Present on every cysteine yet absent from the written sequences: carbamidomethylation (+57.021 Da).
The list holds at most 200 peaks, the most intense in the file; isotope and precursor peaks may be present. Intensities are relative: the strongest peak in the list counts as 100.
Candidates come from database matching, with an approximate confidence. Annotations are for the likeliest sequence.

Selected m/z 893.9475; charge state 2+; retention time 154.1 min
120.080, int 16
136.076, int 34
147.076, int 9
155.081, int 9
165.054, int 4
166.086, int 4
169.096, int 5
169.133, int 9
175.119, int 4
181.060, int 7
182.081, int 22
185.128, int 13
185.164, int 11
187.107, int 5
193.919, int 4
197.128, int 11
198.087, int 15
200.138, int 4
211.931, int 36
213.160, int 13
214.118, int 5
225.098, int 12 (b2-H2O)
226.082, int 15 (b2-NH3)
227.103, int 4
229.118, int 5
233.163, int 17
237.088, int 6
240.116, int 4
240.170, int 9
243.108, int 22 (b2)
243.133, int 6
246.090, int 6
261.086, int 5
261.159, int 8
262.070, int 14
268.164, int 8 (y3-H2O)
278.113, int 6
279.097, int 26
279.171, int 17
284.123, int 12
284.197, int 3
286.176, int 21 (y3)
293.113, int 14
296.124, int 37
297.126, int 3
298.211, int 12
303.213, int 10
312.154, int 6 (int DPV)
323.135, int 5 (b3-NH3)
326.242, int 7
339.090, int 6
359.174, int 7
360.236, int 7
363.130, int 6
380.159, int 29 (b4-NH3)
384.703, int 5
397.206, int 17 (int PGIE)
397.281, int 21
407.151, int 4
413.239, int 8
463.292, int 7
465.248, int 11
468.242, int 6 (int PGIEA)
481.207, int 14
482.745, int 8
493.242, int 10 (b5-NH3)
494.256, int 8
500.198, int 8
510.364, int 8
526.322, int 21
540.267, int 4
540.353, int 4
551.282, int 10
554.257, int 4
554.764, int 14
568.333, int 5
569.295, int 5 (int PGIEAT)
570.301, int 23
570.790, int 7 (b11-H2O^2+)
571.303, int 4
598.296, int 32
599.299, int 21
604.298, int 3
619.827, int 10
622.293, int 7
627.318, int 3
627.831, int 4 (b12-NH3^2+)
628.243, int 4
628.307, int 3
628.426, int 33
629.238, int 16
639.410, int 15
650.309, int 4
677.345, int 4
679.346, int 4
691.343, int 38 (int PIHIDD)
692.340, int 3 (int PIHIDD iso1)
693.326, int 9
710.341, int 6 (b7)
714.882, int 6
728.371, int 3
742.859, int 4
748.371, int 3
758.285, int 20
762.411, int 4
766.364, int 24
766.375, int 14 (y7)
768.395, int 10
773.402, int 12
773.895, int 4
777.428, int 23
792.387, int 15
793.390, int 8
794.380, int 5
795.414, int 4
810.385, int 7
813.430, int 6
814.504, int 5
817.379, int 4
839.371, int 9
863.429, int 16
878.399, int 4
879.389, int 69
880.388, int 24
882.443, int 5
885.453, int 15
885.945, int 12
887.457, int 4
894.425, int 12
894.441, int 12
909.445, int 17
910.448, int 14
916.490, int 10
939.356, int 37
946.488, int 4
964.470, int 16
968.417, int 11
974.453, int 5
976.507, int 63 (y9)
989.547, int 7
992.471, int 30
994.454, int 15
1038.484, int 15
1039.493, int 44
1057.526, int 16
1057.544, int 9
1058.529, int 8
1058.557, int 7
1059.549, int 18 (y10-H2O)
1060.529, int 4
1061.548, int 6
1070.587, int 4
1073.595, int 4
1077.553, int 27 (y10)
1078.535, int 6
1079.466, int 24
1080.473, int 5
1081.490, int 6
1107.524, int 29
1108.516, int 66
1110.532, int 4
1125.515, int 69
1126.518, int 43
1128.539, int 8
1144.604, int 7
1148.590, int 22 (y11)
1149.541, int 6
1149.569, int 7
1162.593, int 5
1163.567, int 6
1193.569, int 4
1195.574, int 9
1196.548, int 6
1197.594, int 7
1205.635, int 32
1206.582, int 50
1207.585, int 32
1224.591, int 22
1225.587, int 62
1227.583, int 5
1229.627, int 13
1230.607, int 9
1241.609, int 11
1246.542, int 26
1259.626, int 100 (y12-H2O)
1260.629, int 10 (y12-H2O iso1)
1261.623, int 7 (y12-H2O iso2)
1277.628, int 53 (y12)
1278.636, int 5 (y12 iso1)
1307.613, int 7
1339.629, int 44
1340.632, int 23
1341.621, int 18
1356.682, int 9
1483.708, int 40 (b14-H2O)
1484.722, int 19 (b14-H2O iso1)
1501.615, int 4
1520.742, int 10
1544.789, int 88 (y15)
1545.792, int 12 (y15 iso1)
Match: QNPGIEATPIHIDDPVA
Assignment confidence: 90%
PTMs: none
Chemical formula: C78H123N21O27
Theoretical neutral mass: 1785.8897 Da
Share of listed intensity explained: 24%
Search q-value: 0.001
Species: Schaalia odontolytica

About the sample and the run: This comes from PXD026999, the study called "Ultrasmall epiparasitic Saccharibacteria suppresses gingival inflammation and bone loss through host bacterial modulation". Biological source: Schaalia odontolytica. The study asks how association with the ultrasmall epibiont Saccharibacteria (TM7) changes its host bacterium Schaalia odontolytica XH001 and its ability to induce periodontal inflammation. Cell wall proteomes of XH001 cultures with and without the TM7 epibiont (5 biological replicates each) were compared by nanoLC-MS/MS. Cells grown 24 h in BHI; SDS boiling, freeze-thaw and washes to purify cell walls; mutanolysin release of cell wall proteins; FASP trypsin digestion; C18 cleanup; nanoLC-MS/MS on Orbitrap Fusion. The sample: material: cell wall; medium: brain heart infusion (BHI) broth; time: 24 h growth; extract: mutanolysin-released cell wall proteins. Proteins were proteolysed with trypsin. The measurements were made on Orbitrap Fusion.